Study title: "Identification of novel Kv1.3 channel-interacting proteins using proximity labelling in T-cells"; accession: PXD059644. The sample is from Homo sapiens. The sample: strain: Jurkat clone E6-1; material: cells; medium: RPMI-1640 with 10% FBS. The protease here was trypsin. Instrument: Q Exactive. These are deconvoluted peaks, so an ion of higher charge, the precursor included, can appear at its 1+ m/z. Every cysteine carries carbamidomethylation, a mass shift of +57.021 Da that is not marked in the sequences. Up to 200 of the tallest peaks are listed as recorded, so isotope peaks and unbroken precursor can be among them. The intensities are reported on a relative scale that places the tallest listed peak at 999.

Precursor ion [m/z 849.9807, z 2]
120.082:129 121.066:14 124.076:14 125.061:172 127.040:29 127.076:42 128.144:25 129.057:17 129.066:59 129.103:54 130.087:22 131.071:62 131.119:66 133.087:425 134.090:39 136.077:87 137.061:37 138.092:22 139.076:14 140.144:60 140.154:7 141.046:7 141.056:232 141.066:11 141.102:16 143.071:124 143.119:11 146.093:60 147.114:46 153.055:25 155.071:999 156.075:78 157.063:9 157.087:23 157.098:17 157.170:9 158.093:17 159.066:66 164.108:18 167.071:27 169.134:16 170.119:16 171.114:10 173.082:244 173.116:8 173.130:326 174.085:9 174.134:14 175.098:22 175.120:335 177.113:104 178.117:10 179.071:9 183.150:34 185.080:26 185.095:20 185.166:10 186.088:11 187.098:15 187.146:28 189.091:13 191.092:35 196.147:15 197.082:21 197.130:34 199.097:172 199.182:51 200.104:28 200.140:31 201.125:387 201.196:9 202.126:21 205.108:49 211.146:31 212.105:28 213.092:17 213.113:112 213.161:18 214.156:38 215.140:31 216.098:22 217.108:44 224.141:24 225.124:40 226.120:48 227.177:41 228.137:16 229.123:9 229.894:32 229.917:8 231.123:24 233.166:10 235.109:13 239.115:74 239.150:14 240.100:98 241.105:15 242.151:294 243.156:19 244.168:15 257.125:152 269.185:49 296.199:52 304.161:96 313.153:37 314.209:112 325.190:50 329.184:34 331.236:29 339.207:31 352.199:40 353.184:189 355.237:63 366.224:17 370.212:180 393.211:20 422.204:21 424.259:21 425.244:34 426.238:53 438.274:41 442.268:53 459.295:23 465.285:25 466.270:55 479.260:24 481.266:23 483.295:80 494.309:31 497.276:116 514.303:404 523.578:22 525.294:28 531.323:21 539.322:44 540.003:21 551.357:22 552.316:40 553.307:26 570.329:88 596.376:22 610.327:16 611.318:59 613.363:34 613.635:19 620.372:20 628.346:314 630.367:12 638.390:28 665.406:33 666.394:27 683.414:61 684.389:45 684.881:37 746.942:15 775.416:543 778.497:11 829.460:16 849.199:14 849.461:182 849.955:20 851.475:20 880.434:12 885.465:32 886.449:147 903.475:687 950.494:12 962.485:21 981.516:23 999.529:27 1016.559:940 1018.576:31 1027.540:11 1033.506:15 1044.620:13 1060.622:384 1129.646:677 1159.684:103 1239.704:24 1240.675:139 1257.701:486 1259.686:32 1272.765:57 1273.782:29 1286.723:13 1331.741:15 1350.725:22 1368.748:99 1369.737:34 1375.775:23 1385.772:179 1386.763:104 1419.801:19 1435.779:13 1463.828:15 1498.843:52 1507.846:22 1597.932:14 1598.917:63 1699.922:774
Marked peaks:
175.120  y1+
304.161  y2+
514.303  y4+
628.346  y5+
775.416  y6+
903.475  y7+
1016.559  y8+
1129.646  y9+
1257.701  y10+
1385.772  y11+
1498.843  y12+
201.125  b2+
314.209  b3+
442.268  b4+
570.329  b5+
683.414  b6+
158.093  y1-NH3+
497.276  y4-NH3+
611.318  y5-NH3+
885.465  y7-H2O+
886.449  y7-NH3+
999.529  y8-NH3+
1239.704  y10-H2O+
1240.675  y10-NH3+
1368.748  y11-NH3+
296.199  b3-H2O+
424.259  b4-H2O+
425.244  b4-NH3+
552.316  b5-H2O+
553.307  b5-NH3+
665.406  b6-H2O+
666.394  b6-NH3+
173.130  a2+
183.150  PL-CO internal
199.182  LI-CO internal
211.146  PL internal
212.105  NP internal
214.156  IQ-CO internal
227.177  LI internal
242.151  IQ internal
257.125  QQ internal
325.190  NPL internal
355.237  LIQ internal
370.212  IQQ internal
483.295  LIQQ internal
120.082  immonium F
174.134  a2+ isotope
202.126  b2+ isotope
243.156  IQ internal isotope
Hits:
1. SLIQQLLQFNPLER [firm]
Elemental formula: C77H127N21O22 | Calculated mass: 1697.9465 Da | Intensity explained: 50% | Cleavages seen: 11 of 13 | Residues whose order the peaks leave open: S1-L2, P11-L12